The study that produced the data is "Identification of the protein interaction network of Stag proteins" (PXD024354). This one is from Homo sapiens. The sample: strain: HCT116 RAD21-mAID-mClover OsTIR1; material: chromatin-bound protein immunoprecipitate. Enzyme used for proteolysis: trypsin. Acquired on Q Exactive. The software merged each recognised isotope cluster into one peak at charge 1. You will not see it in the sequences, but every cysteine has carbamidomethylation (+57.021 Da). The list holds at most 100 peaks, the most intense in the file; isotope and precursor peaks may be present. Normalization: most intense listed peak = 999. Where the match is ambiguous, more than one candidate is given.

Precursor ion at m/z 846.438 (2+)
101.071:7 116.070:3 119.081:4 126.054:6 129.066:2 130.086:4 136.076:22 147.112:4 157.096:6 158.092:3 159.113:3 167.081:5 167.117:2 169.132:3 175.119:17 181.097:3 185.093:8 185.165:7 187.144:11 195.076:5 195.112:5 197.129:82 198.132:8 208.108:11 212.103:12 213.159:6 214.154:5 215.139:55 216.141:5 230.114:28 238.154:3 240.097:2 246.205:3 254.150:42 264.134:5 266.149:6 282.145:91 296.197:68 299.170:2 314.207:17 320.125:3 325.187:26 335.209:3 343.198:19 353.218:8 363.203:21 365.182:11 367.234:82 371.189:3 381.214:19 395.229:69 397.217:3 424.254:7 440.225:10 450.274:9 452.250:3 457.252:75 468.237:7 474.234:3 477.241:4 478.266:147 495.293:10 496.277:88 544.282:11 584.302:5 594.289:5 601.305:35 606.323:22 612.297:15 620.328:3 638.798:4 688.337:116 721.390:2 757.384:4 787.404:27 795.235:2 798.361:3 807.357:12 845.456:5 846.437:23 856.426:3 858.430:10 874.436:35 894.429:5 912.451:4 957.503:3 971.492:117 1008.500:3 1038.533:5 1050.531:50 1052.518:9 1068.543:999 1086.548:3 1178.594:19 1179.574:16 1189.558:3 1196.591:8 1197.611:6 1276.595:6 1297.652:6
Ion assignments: b4 (457.252), b6 (601.305), b2 (230.114), precursor(2+) (846.437), y5 (606.323), b2-H2O (212.103), b5 (544.282), b4-NH3 (440.225), y8(2+) (468.237), int(VL-CO) (185.165), a1 (101.071), int(VL) (213.159), b11-H2O(2+) (584.302), y1 (147.112), y1-NH3 (130.086), b10 (1086.548)
Hits:
1. QTARSGRNQSVLCSK (prob. 90%)
Elemental formula: C66H118N26O24S
Matched intensity: 9%
Bonds covered: 7 of 14
Organism: Homo sapiens
Stretches of unproven order: Q1-T2, A3-R4, N8-S10, V11-S14